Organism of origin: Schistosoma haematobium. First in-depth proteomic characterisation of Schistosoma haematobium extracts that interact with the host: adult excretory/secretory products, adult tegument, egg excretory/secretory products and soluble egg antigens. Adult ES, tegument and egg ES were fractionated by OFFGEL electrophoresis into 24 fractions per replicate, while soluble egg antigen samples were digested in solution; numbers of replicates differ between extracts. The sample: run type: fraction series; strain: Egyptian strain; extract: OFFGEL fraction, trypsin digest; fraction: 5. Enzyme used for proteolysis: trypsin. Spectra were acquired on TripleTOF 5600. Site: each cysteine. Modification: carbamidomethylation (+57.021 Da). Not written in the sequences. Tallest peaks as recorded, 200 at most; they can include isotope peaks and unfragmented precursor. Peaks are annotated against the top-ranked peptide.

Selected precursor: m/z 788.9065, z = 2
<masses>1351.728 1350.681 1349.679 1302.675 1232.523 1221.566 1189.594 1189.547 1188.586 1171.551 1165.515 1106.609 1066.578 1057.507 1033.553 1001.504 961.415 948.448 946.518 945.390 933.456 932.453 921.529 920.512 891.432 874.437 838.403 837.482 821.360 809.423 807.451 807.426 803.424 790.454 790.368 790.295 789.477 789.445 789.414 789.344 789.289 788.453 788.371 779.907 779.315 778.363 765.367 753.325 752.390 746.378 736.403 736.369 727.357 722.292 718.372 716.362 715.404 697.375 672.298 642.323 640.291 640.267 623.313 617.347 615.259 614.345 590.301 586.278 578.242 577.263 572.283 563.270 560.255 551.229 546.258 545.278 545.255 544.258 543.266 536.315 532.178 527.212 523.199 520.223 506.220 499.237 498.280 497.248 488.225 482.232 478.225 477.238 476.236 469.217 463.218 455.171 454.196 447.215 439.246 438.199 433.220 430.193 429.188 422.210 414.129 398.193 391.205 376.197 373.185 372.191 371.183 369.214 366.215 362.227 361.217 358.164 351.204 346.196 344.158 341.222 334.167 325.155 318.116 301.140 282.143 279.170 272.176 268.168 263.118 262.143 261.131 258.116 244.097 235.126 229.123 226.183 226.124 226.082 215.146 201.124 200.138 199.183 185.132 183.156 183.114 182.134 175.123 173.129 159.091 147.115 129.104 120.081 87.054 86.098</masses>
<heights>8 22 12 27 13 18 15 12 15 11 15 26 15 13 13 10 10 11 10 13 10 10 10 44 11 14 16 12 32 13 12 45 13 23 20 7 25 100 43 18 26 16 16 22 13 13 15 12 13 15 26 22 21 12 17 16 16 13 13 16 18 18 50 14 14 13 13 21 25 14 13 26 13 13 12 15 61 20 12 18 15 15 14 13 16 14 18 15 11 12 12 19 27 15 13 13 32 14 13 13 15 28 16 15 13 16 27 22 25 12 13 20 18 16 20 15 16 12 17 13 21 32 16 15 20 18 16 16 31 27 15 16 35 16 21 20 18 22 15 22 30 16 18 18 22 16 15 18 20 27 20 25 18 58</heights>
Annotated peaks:
86.098	Imm-L/I
623.313	y5
807.426	y7
920.512	y8
325.155	b3-NH3
454.196	b4-NH3
200.138	a2
147.115	y1
262.143	y2
476.236	y4
1106.609	y9
736.403	y6
120.081	Imm-F
376.197	internal LFD
779.907	precursor-H2O++
129.104	y1-H2O
159.091	Imm-W
361.217	y3
87.054	Imm-N
640.267	b5-NH3
718.372	y6-H2O
716.362	y12-NH3++
545.278	y9-NH3++
752.390	b6-H2O
543.266	internal NEWI
1349.679	y11
921.529	y8 iso1
Sequences that fit:
1. QVNEWIALFDVDK - 0.99
Mods: none
Chemical formula: C73H109N17O22
Monoisotopic mass: 1575.7933 Da
Precursor mass error: +3.3 ppm
Share of listed intensity explained: 24%
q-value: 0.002